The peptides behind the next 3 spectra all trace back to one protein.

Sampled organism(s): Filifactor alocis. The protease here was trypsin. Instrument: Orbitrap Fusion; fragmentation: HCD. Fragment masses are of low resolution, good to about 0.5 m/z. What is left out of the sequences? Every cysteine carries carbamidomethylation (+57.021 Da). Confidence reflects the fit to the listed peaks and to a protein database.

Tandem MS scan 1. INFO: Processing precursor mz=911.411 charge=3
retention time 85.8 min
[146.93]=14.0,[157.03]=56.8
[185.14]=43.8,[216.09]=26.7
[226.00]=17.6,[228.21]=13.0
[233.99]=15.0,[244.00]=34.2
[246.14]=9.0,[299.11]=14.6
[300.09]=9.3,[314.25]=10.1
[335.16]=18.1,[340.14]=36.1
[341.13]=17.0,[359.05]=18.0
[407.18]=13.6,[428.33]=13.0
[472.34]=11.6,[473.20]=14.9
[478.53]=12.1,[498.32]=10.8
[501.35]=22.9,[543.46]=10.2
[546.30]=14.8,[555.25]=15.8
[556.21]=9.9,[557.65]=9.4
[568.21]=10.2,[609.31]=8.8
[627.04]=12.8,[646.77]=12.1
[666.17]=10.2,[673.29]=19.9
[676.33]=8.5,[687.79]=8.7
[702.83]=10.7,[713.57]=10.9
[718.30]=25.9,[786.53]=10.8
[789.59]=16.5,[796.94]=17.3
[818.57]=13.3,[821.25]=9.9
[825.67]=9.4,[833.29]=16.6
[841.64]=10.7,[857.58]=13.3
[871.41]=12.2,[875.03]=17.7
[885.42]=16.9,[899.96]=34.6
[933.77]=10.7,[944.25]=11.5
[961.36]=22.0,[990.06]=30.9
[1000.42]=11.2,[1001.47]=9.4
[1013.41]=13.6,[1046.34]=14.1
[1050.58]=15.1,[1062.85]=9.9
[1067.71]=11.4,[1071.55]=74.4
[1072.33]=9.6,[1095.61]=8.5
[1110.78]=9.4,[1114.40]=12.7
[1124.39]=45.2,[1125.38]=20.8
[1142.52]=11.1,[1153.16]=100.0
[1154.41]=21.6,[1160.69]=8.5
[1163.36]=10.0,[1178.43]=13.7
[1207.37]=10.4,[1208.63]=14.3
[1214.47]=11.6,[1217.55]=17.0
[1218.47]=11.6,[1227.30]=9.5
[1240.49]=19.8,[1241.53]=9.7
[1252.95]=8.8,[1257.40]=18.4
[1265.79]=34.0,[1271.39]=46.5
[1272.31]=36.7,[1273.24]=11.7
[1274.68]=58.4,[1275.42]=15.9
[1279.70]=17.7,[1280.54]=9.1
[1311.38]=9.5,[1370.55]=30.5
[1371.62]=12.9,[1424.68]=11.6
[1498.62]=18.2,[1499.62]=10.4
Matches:
  ALNEYYDDLHQVFYQDYGYTSK - 99%
Peak assignments: {"y1": 146.93, "a2": 157.03, "b2": 185.14, "y2-H2O": 216.09, "y2": 233.99, "b3": 299.11, "y3": 335.16, "y4": 498.32, "y5": 555.25, "y6": 718.30, "y13++": 818.57, "y7": 833.29, "y14++": 875.03, "y8": 961.36, "y16++": 990.06, "y17++": 1071.55, "y9": 1124.39, "y9 isotope": 1125.38, "y18++": 1153.16, "y19++": 1217.55, "y10": 1271.39, "y10 isotope": 1272.31, "y20++": 1274.68, "y11": 1370.55, "y11 isotope": 1371.62, "y12": 1498.62, "y12 isotope": 1499.62}

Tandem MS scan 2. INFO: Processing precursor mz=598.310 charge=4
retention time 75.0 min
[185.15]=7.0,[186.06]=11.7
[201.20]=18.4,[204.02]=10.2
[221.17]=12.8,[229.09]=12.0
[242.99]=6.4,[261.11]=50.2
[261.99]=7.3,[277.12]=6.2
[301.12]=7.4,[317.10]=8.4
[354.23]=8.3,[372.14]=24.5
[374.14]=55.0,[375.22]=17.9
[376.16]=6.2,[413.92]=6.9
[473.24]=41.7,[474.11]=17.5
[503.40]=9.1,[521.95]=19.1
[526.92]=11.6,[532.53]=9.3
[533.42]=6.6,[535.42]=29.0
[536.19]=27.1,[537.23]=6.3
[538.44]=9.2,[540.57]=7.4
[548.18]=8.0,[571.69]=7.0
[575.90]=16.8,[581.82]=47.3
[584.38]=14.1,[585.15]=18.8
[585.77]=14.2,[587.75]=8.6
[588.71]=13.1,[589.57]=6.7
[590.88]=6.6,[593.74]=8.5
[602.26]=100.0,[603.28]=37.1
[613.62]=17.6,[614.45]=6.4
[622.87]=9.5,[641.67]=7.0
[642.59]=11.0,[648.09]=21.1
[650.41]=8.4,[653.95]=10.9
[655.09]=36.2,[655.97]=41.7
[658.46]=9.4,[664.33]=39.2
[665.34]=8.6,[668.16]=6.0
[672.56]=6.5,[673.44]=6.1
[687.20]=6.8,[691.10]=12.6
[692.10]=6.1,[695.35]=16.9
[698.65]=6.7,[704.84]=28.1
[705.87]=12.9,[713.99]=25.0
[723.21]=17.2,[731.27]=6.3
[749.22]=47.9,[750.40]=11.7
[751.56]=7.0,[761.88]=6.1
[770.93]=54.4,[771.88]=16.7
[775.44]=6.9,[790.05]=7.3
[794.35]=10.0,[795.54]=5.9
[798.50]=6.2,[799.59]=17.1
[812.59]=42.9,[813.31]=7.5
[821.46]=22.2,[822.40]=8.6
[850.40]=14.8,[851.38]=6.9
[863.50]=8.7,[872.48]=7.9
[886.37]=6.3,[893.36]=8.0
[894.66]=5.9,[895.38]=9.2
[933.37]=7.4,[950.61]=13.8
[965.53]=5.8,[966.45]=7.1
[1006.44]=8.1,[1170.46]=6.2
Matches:
  FSHYLGIDHVGTVNTFEVLGGK - 99%
Peak assignments: {"y2-H2O": 186.06, "y2": 204.02, "y3-H2O": 242.99, "y3": 261.11, "b3": 372.14, "y4": 374.14, "y4 isotope": 375.22, "y5": 473.24, "y5 isotope": 474.11, "b15+++": 548.18, "y17+++": 581.82, "b10++ or y6-NH3": 585.15, "precursor-H2O++++": 593.74, "y6": 602.26, "y6 isotope": 603.28, "b5": 648.09, "b12++": 664.33, "b6-H2O": 687.20, "b13++": 713.99, "y7-H2O": 731.27, "y7": 749.22, "y7 isotope": 750.40, "b14++": 770.93, "b15-H2O++": 812.59, "b15++": 821.46, "y8": 850.40, "y8 isotope": 851.38, "b16++": 895.38, "b8": 933.37, "b17-H2O++": 950.61}

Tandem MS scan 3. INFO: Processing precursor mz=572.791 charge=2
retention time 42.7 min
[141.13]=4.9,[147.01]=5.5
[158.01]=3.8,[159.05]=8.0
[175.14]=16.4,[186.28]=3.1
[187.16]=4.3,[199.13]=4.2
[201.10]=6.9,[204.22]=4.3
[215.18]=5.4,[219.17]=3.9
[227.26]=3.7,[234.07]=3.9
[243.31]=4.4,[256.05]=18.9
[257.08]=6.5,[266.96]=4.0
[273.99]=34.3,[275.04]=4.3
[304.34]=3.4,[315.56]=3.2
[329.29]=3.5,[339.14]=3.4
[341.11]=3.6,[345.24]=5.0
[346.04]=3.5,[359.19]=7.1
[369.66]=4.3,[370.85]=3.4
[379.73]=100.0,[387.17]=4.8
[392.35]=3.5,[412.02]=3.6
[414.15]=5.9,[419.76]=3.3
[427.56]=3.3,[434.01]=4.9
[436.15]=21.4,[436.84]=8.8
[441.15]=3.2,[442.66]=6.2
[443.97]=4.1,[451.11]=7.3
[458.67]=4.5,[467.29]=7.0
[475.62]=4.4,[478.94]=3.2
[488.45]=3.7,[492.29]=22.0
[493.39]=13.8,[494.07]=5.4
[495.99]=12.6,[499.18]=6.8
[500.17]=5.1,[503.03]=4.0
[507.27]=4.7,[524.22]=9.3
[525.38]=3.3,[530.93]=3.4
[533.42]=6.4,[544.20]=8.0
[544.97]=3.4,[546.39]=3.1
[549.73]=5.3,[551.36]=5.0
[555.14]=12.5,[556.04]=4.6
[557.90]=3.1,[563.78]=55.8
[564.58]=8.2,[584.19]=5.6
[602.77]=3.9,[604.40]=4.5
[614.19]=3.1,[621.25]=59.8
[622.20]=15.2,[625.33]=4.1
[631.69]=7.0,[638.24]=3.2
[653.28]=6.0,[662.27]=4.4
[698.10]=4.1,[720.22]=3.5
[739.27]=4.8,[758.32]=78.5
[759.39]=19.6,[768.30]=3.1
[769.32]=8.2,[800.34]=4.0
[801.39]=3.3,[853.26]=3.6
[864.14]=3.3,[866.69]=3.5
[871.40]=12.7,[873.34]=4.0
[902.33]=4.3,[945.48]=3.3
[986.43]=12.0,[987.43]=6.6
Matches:
  GTDIHEFAVR - 99%
Peak assignments: {"y1-NH3": 158.01, "b2": 159.05, "y1": 175.14, "b3-H2O": 256.05, "b3": 273.99, "y3": 345.24, "a4": 359.19, "y6++": 379.73, "b4": 387.17, "y7++ or b8++": 436.15, "y4": 492.29, "b5": 524.22, "b5 isotope": 525.38, "precursor-H2O++": 563.78, "y5": 621.25, "y5 isotope": 622.20, "b6": 653.28, "y6": 758.32, "y6 isotope": 759.39, "b7": 800.34, "y7": 871.40, "y8": 986.43, "y8 isotope": 987.43}

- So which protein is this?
  Modulator of DNA gyrase family protein (HMPREF0389_01309, D6GT71).

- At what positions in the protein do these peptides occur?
  GTDIHEFAVR (42-51), ALNEYYDDLHQVFYQDYGYTSK (120-141), FSHYLGIDHVGTVNTFEVLGGK (319-340).

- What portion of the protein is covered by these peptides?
  54 of 431 amino acid residues (13%).